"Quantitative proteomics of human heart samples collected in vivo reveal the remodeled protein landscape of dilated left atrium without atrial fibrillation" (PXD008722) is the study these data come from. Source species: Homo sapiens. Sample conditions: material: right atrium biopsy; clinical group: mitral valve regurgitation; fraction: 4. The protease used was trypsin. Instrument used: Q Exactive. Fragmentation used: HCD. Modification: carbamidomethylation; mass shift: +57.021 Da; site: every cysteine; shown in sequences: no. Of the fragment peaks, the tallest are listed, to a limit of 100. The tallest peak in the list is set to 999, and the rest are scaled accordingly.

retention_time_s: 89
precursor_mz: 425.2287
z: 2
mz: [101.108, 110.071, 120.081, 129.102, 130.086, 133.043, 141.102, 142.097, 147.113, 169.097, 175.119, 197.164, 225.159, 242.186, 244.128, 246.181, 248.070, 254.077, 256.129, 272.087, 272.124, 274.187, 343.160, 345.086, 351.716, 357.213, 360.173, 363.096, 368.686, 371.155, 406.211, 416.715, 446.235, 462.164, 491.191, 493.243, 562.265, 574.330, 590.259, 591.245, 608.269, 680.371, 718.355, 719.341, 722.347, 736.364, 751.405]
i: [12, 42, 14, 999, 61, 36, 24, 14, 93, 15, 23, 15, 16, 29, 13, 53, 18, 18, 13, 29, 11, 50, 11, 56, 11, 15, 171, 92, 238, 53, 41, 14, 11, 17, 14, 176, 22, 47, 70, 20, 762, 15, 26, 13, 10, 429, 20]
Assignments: [(129.102, "y1-18"), (608.269, "y5"), (736.364, "y6"), (368.686, "y6^2"), (493.243, "y4"), (360.173, "y6-17^2"), (147.113, "y1"), (363.096, "internal DSC"), (590.259, "y5-18"), (130.086, "y1-17"), (345.086, "internal DSC-18"), (246.181, "y2"), (406.211, "y3"), (133.043, "C(cam) immonium"), (242.186, "b2"), (718.355, "y6-18"), (591.245, "y5-17"), (248.070, "internal SC"), (462.164, "internal DSCV"), (225.159, "b2-17"), (357.213, "b3"), (416.715, "prec-17^2"), (491.191, "internal KDSC"), (719.341, "y6-17"), (244.128, "internal KD"), (101.108, "K immonium")]
Sequences that fit:
1. IKDSCVK - confident
Modified residues: only the fixed ones; Calculated mass: 848.4426 Da; Mass error: +0.3 ppm; Share of listed intensity explained: 88%; Bonds covered: 6 of 6; Source protein: Sorting nexin-5 (SNX5, Q9Y5X3); Location: 223-229; Protein's organism: Homo sapiens; Residues the ladder does not order: none